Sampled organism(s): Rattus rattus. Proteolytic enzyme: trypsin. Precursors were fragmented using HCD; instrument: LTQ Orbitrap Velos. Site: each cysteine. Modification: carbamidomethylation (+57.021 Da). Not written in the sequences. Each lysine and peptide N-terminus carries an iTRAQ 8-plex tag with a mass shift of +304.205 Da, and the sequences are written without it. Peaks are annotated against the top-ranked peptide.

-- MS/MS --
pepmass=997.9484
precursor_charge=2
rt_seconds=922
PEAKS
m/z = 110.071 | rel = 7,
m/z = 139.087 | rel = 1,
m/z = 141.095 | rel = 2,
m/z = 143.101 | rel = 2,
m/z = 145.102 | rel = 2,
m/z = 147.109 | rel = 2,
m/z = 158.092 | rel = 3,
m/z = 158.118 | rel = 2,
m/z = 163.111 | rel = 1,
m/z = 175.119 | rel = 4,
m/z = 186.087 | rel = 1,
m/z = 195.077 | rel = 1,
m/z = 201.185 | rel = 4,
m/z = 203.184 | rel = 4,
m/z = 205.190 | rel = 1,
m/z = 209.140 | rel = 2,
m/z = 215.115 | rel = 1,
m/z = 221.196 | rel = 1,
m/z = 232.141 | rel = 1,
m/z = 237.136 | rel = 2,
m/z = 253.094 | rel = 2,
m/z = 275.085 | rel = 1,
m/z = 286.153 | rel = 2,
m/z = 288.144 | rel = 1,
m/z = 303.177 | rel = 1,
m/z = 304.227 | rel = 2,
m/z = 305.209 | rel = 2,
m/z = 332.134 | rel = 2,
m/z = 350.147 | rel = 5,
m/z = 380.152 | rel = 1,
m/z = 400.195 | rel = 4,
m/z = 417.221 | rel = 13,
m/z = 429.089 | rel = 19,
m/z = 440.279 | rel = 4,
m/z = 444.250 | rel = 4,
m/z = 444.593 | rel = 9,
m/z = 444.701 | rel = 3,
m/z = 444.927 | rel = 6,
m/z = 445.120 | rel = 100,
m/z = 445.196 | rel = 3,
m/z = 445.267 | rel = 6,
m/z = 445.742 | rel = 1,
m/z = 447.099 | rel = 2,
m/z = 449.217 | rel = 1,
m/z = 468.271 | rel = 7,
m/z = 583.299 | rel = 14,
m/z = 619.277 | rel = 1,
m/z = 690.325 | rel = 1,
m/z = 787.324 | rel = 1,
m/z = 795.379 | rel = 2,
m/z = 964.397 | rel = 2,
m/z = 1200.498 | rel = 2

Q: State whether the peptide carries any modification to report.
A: Nope.

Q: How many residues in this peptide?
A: Peptide length = 15 residues.

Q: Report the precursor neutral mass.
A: Applying (m/z − 1.00728) × 2 yields 1993.882 Da.

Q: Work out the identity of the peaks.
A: 175.119 = y1 +R | 232.141 = y2 +G | 303.177 = y3 +A | 417.221 = y4 +N | 619.277 = y6 +SD | 690.325 = y7 +A | 964.397 = y9 +CN | 1200.498 = y11 +HV | 468.271 = b1 +Y | 583.299 = b2 +D | 795.379 = b4 +PD | 158.092 = y1-17 | 215.115 = y2-17 | 286.153 = y3-17 | 400.195 = y4-17 | 787.324 = y8-17 | 440.279 = a1 | 350.147 = int. PDH | 449.217 = int. PDHV | 110.071 = imm H | 305.209 = intact tag

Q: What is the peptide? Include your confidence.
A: YDPDHVCNASDNAGR
ID confidence: firm

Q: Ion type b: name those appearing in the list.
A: b1, b2 and b4.

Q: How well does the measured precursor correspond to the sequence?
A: The mass error is -1.6 ppm, as the calculated m/z is 997.9500.